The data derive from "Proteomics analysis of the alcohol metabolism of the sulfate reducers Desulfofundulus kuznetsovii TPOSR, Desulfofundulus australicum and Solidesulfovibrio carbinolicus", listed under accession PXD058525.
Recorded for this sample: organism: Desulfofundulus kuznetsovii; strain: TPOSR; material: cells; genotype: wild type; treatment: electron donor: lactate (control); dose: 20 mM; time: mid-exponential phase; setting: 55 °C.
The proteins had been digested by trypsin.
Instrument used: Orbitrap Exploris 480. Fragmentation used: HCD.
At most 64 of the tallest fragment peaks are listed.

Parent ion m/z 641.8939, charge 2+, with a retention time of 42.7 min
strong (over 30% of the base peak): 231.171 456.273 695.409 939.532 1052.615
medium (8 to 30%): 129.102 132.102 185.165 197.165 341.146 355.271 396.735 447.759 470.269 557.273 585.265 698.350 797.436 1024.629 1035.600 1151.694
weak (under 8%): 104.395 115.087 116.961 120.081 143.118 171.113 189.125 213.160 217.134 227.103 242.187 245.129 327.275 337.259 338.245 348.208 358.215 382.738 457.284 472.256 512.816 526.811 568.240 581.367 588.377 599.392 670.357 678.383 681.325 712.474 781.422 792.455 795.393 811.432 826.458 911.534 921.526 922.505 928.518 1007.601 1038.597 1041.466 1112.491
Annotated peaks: 132.102 (y(1)), 231.171 (y(2)), 588.377 (y(5)), 928.518 (y(8)), 242.187 (b(2)), 355.271 (b(3)), 581.367 (b(5)), 695.409 (b(6)), 348.208 (b(6)^2+), 792.455 (b(7)), 396.735 (b(7)^2+), 939.532 (b(8)), 470.269 (b(8)^2+), 1052.615 (b(9)), 526.811 (b(9)^2+), 1151.694 (b(10)), 213.160 (y(2)-H2O), 337.259 (b(3)-H2O), 338.245 (b(3)-NH3), 678.383 (b(6)-NH3), 921.526 (b(8)-H2O), 922.505 (b(8)-NH3), 327.275 (a(3)), 911.534 (a(8)), 217.134 (int PF-CO), 227.103 (int PE), 245.129 (int PF), 341.146 (int PEN), 358.215 (int PFI), 457.284 (int PFIV), 472.256 (int NPFI), 585.265 (int PENPF), 698.350 (int PENPFI), 120.081 (F immonium)
Suggested sequence: KILPENPFIVL, 99%
Modifications: none
Chemical formula: C63H103N13O15
Monoisotopic mass: 1281.7697 Da
Precursor mass error: +2.8 ppm
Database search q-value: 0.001
Peptide ends: one end was not made by the enzyme
Order taken from the database: K1-I2, P4-E5